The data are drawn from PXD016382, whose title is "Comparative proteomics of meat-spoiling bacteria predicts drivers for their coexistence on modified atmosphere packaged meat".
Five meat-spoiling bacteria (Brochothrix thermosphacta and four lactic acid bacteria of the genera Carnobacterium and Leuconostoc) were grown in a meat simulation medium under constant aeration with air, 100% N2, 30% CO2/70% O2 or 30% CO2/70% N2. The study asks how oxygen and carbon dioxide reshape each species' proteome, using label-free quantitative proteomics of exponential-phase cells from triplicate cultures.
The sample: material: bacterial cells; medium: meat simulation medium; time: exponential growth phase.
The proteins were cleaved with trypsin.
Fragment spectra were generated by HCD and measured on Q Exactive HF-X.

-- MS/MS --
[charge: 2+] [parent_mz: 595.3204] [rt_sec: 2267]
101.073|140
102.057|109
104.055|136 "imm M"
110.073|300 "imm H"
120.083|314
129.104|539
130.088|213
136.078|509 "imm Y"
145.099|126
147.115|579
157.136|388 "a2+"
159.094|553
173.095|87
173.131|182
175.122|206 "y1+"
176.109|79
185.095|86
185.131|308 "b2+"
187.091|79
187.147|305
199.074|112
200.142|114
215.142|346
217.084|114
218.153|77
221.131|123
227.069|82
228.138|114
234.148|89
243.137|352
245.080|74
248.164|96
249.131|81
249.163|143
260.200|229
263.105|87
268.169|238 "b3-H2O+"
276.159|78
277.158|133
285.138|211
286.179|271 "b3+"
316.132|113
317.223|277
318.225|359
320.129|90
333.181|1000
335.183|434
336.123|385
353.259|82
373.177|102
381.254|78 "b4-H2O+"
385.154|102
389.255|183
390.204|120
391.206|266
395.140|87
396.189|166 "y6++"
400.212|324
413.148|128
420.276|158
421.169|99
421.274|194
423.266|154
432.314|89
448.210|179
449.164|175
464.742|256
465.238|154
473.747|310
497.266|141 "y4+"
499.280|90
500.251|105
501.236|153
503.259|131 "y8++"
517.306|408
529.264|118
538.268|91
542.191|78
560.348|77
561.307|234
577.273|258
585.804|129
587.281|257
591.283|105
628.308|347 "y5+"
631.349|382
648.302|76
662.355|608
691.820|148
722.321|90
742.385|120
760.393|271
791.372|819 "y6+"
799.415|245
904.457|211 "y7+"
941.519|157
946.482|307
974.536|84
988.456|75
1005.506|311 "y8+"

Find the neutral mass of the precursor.
The value is 1188.626 Da, the product of (m/z − 1.00728) and 2.

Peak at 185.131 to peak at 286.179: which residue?
A residue mass of 101.048, that of threonine (T), matches the observed gap of 101.048.

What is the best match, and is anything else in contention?
ALTIYMNHAR
Estimated confidence: 99%
Competing matches: nothing close
Probably mixed in: IEFHTGDTLR (2+), giving b2+ 243.137, y3+ 389.255, y5+ 561.307, y6+ 662.355, y7+ 799.415, y8+ 946.482